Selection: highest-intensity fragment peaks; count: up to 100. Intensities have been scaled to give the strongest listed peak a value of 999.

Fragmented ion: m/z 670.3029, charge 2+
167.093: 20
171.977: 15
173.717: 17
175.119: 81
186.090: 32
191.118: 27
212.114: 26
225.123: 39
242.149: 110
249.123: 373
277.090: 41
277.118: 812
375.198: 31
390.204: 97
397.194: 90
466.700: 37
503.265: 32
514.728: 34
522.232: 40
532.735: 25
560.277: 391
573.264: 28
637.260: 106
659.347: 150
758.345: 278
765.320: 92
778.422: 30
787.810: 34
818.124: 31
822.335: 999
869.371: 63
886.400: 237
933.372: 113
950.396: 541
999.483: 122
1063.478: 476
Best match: FEIQGQDM[+15.9949]AER
Match probability: 99%
Competing matches: -
Matched intensity: 81%; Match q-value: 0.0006; Protein: Chromo domain-containing protein (GSPATT00005139001, A0BPC3); Observed mass: 1338.591 Da; Order taken from the database: F1-E2, A9-E10
Peak labels: y1 175.119 | y3 375.198 | y4 522.232 | y5 637.260 | y6 765.320 | y7 822.335 | y8 950.396 | y9 1063.478 | b2 277.118 | b3 390.204 | y5-CH4SO 573.264 | y7-CH4SO 758.345 | y8-CH4SO 886.400 | y8-NH3 933.372 | y8-H2O++ 466.700 | y9-CH4SO 999.483 | a2 249.123 | internal-IQ 242.149

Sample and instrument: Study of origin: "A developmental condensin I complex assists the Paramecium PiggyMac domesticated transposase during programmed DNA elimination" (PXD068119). Origin (species): Paramecium tetraurelia. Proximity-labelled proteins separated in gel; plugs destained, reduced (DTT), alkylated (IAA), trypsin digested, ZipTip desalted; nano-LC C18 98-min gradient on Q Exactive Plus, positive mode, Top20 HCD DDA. The protease used was trypsin.